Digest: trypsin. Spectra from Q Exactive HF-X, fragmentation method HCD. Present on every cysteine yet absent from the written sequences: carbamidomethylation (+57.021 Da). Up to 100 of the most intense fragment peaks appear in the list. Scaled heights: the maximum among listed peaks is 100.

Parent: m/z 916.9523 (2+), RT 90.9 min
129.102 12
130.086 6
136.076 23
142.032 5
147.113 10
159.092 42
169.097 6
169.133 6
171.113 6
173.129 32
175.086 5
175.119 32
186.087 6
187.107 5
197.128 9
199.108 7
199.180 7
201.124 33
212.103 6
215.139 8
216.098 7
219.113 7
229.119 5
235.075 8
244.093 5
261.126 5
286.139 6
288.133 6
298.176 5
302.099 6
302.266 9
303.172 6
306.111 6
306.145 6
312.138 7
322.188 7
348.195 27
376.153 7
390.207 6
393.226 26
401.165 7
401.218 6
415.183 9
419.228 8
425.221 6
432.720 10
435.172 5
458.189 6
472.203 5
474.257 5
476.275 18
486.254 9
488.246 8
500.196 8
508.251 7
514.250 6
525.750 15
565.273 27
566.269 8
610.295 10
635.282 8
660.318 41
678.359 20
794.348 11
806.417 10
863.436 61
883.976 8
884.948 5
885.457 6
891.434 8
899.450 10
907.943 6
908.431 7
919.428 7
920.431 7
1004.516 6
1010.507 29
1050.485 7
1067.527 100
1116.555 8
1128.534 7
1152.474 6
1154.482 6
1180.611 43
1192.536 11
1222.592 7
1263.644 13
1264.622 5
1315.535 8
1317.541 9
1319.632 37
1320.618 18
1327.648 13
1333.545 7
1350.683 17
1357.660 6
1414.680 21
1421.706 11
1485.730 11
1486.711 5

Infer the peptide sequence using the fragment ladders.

The precursor's neutral mass is 1831.890 Da, given m/z 916.9523 and charge 2+.

y fragments, read from the C-terminus, starting with one water and one proton (19.018):
y1 175.119: +156.101 = R
y2 322.188: +147.069 = F
y3 393.226: +71.038 = A
y4 508.251: +115.025 = D
y5 565.273: +57.022 = G
y6 678.359: +113.086 = L/I
y7 806.417: +128.058 = Q
y8 863.436: +57.019 = G
y9 1010.507: +147.071 = F
y10 1067.527: +57.020 = G
y11 1180.611: +113.084 = L/I
y12 1327.648: +147.037 = M(+15.99)
y13 1414.680: +87.032 = S
y14 1485.730: +71.050 = A
Last y -> MH+ (whole peptide): 347.17 = a gap, not read here

b series, N-terminal end first, starting from the mass of a proton (1.007):
b2 201.124: +200.117 = possibly L/I + S, or T + V (order not shown)
b3 348.195: +147.071 = F
b4 419.228: +71.033 = A

Putting the steps together: (200.117 Da)FASM[+15.9949]LGFGQLGDAFR. This is not a full sequence. Each L may be isoleucine.

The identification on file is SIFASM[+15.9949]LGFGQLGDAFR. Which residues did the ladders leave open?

- SI: calculated 200.116, observed 200.117
Peptide mass: 1831.893 Da (calculated).

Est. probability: 99%
Fragment matches:
- 1067.527: y10
- 863.436: y8
- 1180.611: y11
- 201.124: b2
- 175.119: y1
- 173.129: a2
- 1010.507: y9
- 348.195: b3
- 565.273: y5
- 393.226: y3
- 1414.680: y13
- 678.359: y6
- 1350.683: y13-CH4SO
- 525.750: y10-NH3++
- 1263.644: y12-CH4SO
- 1327.648: y12
- 1485.730: y14
- 806.417: y7
- 635.282: b6-H2O
- 235.075: internal-SM[+15.9949]
- 419.228: b4
- 488.246: b5-H2O
- 322.188: y2
- 508.251: y4
- 219.113: internal-FA
- 171.113: internal-LG
- 306.145: internal-FAS
- 306.111: internal-ASM[+15.9949]
- 401.218: b4-H2O
- 286.139: internal-LGD
- 288.133: internal-FAS-H2O
- 907.943: p-H2O++
- 186.087: internal-GQ
- 244.093: internal-GDA
- 261.126: internal-M[+15.9949]L